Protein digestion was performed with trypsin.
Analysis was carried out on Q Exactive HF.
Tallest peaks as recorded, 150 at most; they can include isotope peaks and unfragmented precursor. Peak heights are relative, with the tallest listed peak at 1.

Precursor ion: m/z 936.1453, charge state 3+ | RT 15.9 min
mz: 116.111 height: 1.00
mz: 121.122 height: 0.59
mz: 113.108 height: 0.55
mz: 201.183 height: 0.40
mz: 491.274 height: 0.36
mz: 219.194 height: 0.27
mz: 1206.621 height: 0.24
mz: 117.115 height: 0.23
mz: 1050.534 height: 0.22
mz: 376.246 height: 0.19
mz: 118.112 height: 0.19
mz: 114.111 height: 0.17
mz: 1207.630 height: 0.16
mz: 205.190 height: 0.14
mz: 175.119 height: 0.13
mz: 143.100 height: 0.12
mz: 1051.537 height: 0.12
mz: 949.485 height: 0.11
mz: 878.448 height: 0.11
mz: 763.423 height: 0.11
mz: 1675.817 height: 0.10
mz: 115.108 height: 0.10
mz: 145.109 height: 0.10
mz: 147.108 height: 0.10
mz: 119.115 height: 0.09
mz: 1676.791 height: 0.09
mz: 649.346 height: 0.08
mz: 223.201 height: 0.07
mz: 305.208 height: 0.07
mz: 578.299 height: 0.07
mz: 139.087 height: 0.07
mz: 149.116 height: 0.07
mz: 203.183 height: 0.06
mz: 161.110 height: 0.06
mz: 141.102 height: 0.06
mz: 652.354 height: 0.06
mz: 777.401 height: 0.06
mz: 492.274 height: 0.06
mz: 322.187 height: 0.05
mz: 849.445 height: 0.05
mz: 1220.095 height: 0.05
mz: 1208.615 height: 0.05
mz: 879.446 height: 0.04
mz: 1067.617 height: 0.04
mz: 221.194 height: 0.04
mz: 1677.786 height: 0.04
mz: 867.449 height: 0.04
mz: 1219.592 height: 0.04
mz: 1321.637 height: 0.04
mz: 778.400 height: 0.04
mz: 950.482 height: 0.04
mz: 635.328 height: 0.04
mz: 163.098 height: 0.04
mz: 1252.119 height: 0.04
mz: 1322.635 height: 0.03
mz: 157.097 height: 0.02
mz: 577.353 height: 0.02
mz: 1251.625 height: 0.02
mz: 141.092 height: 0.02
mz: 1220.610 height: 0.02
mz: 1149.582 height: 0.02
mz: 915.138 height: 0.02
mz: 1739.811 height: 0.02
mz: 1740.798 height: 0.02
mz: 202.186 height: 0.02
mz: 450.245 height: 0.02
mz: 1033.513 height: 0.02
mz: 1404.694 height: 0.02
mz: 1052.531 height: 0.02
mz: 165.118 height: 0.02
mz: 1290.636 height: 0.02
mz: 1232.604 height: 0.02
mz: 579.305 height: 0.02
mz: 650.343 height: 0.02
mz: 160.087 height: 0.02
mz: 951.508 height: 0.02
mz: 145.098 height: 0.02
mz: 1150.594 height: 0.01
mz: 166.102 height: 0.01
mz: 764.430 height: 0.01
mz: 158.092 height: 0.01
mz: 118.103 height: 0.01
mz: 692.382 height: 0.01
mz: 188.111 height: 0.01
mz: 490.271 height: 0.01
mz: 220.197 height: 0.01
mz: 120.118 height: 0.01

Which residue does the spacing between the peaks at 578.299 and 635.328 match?
Here the gap is 57.029, a match for glycine (G) with its residue mass of 57.021.

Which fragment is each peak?
175.119 y1 +R, 322.187 y2 +F, 450.245 y3 +Q, 649.346 y5 +AQ, 777.401 y6 +Q, 878.448 y7 +T, 949.485 y8 +A, 1050.534 y9 +T, 1149.582 y10 +V, 1206.621 y11 +G, 1321.637 y12 +D, 1739.811 y16, 376.246 b1 +[+304.2054]-A, 491.274 b2 +D, 578.299 b3 +S, 635.328 b4 +G, 1067.617 b5 +K[+304.2054], 158.092 y1-17, 1033.513 y9-17, 1404.694 y13-64, 157.097 internal GV, 113.108 reporter ion, 114.111 reporter ion, 115.108 reporter ion, 116.111 reporter ion, 117.115 reporter ion, 118.103 reporter ion, 118.112 reporter ion, 119.115 reporter ion, 120.118 reporter ion, 121.122 reporter ion, 492.274 b2 isotope, 579.305 b3 isotope, 650.343 y5 isotope, 778.400 y6 isotope, 879.446 y7 isotope, 950.482 y8 isotope, 1051.537 y9 isotope, 1150.594 y10 isotope, 1207.630 y11 isotope, 1322.635 y12 isotope

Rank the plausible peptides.
[+304.2054]-ADSGK[+304.2054]PSSM[+15.9949]DGVTATQAQQFR, probability 99%

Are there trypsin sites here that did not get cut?
No missed sites.

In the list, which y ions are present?
y1, y2, y3, y5, y6, y7, y8, y9, y10, y11, y12 and y16.